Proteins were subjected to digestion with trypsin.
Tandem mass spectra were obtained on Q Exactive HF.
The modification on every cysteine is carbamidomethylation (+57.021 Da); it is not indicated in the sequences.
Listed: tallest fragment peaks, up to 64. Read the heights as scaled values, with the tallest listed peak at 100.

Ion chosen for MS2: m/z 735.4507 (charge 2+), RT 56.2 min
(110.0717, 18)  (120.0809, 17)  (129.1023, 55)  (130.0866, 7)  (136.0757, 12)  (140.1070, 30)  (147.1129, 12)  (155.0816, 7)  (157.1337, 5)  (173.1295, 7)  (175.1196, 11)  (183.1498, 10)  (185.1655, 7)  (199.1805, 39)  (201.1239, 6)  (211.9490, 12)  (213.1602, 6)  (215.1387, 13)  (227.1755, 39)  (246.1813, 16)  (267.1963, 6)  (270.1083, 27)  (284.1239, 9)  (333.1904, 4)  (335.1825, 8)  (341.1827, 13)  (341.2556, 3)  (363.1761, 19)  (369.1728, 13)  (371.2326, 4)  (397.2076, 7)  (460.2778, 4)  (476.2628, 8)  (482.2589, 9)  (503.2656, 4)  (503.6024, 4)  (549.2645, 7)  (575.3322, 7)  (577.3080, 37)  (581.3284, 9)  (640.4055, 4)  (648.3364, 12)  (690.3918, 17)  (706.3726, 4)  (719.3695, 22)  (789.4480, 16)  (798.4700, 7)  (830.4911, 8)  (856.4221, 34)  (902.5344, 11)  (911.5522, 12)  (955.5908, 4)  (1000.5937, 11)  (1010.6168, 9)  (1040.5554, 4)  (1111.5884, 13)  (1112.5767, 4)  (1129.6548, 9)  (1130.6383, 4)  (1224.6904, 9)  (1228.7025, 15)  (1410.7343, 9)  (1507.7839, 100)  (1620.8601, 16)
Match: KLVEGLSALVVDVK
Match confidence: 90%
Modifications: none
Elemental formula: C67H120N16O20
Theoretical neutral mass: 1468.8865 Da
Matched intensity: 20%
Cleavages seen: 9 of 13
Fragment assignments: y1-H2O at 129.1023, y1-NH3 at 130.0866, y1 at 147.1129, y2 at 246.1813, b3 at 341.2556, y4 at 460.2778, b6 at 640.4055, b8 at 798.4700, y8 at 830.4911, b9 at 911.5522, y10 at 1000.5937, b10 at 1010.6168, y11 at 1129.6548, y12 at 1228.7025